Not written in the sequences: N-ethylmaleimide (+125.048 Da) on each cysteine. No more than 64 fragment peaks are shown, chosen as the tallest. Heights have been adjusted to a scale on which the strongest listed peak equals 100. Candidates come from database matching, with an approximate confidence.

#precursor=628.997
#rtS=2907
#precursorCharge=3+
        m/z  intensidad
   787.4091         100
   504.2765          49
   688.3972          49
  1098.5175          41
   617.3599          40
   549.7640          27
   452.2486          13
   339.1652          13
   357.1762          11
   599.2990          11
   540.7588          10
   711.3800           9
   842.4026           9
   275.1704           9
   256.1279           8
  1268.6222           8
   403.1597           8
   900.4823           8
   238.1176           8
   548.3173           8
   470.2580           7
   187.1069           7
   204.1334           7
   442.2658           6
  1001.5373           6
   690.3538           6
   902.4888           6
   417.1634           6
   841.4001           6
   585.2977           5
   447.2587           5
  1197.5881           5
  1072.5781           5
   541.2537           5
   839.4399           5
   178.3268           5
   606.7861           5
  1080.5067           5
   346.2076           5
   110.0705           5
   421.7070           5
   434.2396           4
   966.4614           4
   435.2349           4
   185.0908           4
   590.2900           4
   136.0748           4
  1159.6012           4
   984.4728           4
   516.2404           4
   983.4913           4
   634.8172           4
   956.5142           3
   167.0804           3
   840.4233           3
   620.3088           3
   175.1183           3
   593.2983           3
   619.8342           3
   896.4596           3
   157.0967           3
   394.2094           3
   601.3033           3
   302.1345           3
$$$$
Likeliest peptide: TPVHLYQGSN(+0.98)VALGTAAGK
ID confidence: high
Runners-up: none found
Modified residues: deamidation on N10; Monoisotopic mass: 1883.9741 Da; Explained intensity: 54%; Backbone bonds with an ion: 14 of 18; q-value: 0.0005; Precursor neutral mass: 1883.969 Da; Stretches of unproven order: T1-H4, G18-K19
Identified fragments: y6 504.2765 | y8 688.3972 | b10 1098.5175 | y7 617.3599 | b10++ 549.7640 | b11++ 599.2990 | b10-H2O++ 540.7588 | b6 711.3800 | y3 275.1704 | b12 1268.6222 | b5 548.3173 | y2-NH3 187.1069 | y2 204.1334 | y10 902.4888 | y5 447.2587 | b11 1197.5881 | b10-NH3++ 541.2537 | b7 839.4399 | b10-H2O 1080.5067 | y4 346.2076 | immonium H 110.0705 | b9-NH3 966.4614 | b4 435.2349 | b11-H2O++ 590.2900 | immonium Y 136.0748 | b9 983.4913 | b12++ 634.8172 | b8 896.4596 | SN(+0.98)V internal 302.1345

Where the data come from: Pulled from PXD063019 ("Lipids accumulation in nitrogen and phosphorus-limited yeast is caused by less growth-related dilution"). The study's record names Yarrowia lipolytica and Rhodotorula toruloides. The proteins were cleaved with trypsin. For these spectra the fragmentation method was HCD.